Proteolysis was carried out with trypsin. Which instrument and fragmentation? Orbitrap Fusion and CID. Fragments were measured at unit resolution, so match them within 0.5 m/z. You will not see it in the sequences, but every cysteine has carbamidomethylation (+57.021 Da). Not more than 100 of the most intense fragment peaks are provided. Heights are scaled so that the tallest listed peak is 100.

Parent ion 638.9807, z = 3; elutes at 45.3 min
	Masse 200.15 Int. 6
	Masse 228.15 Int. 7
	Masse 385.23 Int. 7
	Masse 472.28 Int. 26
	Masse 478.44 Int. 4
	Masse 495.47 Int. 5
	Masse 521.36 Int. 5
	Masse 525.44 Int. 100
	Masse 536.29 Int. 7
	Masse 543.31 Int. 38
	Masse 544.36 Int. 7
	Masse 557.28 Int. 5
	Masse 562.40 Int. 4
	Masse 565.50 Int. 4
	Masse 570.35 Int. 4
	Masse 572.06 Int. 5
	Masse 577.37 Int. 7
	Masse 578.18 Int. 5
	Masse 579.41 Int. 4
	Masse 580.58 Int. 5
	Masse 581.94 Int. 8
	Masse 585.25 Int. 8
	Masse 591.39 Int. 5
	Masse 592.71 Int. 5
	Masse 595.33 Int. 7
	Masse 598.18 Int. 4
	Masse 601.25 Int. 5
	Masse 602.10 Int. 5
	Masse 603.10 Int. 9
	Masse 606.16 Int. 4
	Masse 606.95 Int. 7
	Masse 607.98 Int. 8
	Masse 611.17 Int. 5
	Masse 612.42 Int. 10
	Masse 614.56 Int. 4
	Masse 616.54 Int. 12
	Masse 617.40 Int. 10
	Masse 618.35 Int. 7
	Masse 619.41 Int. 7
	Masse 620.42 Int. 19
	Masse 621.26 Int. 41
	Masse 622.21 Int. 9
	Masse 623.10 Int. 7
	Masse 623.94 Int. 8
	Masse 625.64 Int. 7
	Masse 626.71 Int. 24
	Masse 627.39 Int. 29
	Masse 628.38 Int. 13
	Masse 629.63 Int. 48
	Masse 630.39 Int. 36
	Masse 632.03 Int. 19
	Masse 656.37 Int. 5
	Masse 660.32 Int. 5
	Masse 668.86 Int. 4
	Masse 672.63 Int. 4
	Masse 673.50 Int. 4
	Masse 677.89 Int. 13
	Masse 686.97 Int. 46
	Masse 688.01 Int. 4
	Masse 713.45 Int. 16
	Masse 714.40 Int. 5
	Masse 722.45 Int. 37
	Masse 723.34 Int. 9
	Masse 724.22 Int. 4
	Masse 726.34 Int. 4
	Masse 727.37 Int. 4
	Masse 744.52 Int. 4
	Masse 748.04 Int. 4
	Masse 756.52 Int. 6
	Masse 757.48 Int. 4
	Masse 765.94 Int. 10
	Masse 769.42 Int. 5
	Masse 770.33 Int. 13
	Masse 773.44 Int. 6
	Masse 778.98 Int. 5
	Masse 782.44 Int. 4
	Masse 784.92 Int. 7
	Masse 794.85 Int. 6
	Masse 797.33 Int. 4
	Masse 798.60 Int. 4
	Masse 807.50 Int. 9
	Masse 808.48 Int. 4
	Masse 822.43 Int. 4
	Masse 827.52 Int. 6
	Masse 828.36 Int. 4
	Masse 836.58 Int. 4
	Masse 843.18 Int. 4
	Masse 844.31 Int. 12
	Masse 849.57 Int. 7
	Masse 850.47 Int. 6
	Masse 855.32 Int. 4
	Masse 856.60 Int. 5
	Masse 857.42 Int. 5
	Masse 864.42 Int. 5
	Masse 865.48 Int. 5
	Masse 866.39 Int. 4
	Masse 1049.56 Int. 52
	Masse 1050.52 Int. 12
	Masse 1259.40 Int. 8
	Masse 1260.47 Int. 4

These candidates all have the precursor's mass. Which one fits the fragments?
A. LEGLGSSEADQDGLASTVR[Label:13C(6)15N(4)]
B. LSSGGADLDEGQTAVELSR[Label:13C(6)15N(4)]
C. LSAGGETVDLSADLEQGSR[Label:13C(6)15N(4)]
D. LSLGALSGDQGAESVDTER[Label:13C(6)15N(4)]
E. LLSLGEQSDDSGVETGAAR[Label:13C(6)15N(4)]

The answer is A. Tally of matched b and y ions: 16 for A, 4 for B, 5 for C, 2 for D and 8 for E.

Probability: 99%
What each peak is: 686.97 = b14^2, 621.26 = b13-H2O^2, 543.31 = y5, 722.45 = b15^2, 627.39 = y12-H2O^2 or b7-NH3, 472.28 = y4, 713.45 = y7, 677.89 = b14-H2O^2, 844.31 = b9, 765.94 = b16^2, 807.50 = b17-H2O^2, 1259.40 = b13, 773.44 = b8, 714.40 = y7 iso1, 557.28 = b6, 656.37 = y6, 1260.47 = b13 iso1